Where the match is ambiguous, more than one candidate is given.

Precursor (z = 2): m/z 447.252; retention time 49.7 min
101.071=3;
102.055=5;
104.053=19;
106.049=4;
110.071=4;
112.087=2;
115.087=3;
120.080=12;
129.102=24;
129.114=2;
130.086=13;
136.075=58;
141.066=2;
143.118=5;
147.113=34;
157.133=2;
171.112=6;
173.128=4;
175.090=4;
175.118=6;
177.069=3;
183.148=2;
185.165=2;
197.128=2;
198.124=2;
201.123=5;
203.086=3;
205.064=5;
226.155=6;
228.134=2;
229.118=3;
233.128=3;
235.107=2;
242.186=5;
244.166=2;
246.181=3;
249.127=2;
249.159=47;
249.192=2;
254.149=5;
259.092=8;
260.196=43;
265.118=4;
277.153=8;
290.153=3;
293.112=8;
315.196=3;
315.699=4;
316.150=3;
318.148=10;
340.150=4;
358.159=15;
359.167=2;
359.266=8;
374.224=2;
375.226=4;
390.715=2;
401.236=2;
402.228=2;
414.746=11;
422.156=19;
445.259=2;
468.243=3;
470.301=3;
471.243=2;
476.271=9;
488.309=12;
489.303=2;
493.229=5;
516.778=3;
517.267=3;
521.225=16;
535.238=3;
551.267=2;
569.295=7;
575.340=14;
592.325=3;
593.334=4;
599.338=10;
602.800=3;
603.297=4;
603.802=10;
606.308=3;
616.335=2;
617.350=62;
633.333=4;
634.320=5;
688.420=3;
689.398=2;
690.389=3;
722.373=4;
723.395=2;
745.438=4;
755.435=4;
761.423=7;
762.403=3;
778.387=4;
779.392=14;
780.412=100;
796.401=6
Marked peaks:
m/z 102.055: imm E
m/z 129.102: y1-H2O
m/z 130.086: y1-NH3
m/z 136.075: imm Y
m/z 147.113: y1
m/z 201.123: EV-CO internal
m/z 229.118: EV internal
m/z 242.186: y2-H2O
m/z 249.159: a2
m/z 259.092: EE internal
m/z 260.196: y2
m/z 265.118: YE-CO internal
m/z 277.153: b2
m/z 293.112: YE internal
m/z 340.150: EEV-H2O internal
m/z 358.159: EEV internal
m/z 359.266: y3
m/z 390.715: y6++
m/z 422.156: YEE internal
m/z 470.301: y4-H2O
m/z 471.243: EEVI internal
m/z 488.309: y4
m/z 521.225: YEEV internal
m/z 535.238: b4
m/z 599.338: y5-H2O
m/z 617.350: y5
m/z 762.403: y6-H2O
m/z 780.412: y6
Possible identities:
1) IYEEVIK [near certain]
Chemical formula: C42H68N8O13
Share of listed intensity explained: 63%
Backbone bonds with an ion: 6 of 6
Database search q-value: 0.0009
Residues whose order the peaks leave open: none

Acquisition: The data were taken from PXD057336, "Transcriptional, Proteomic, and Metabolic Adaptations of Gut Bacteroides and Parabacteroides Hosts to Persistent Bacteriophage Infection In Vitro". Protease for the digest: trypsin. The spectra come from Orbitrap Exploris 480, and fragmentation was by HCD.